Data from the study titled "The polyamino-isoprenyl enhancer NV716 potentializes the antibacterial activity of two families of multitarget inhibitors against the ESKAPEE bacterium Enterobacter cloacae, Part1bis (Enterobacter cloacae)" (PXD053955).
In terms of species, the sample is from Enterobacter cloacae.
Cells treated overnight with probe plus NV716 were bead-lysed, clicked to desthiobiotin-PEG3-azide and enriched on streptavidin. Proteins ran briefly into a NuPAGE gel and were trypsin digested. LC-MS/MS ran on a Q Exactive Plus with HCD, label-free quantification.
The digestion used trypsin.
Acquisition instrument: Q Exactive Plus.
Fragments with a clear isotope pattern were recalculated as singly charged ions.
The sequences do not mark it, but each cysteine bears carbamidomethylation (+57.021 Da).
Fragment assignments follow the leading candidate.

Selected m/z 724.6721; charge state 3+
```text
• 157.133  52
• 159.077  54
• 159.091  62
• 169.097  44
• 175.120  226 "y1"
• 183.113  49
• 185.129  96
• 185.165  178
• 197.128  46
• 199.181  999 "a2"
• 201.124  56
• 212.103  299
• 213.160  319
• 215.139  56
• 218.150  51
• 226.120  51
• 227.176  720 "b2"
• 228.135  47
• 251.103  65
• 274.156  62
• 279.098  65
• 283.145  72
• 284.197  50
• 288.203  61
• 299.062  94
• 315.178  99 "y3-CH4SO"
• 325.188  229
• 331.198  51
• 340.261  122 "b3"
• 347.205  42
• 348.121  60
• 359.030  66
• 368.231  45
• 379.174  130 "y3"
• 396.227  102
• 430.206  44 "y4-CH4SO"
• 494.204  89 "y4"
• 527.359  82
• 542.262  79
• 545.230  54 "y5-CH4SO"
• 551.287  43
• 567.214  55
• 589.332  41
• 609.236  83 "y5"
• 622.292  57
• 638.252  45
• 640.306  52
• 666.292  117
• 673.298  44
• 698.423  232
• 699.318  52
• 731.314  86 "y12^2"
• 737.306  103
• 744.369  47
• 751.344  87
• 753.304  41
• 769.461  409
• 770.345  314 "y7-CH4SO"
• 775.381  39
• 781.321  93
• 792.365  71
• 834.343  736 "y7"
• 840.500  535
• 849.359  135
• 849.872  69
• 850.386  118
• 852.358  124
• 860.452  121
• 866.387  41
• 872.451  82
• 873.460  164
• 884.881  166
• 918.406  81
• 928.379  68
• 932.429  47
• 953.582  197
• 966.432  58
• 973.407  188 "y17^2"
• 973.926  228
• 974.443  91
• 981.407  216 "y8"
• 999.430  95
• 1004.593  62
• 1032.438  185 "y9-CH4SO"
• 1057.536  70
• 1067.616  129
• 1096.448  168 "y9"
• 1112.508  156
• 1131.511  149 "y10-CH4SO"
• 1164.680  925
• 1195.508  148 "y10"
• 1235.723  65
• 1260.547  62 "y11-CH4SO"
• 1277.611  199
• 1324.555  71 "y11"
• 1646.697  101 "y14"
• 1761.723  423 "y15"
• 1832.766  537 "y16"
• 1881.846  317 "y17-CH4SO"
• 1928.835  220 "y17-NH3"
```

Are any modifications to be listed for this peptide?
Yes. The peptide carries the following: deamidation on N5 and oxidation on M18.

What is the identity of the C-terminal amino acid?
Arginine, i.e. R.

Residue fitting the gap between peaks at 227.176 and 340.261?
A gap of 113.085 fits leucine or isoleucine (L/I), residue mass 113.084.

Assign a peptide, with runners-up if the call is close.
LLLAN(deam)GQHEVDFPQDDGM(ox)R, probability 95%

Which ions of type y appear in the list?
y1, y3, y4, y5, y7, y8, y9, y10, y11, y12, y14, y15, y16 and y17.